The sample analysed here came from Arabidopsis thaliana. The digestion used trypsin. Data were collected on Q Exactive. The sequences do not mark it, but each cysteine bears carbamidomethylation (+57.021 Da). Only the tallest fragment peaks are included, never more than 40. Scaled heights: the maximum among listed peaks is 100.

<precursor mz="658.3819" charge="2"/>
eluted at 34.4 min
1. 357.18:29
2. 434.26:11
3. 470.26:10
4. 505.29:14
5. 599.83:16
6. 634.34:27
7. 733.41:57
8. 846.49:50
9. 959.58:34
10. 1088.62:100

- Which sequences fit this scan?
    VQELIVEASLSK	almost certain, 99%

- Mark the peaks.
  b3 357.18; y4 434.26; b4 470.26; y5 505.29; y11-H2O++ 599.83; y6 634.34; y7 733.41; y8 846.49; y9 959.58; y10 1088.62

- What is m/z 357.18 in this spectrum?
  m/z 357.18 is identified as b3, representing the first 3 residues (VQE), charge 1+.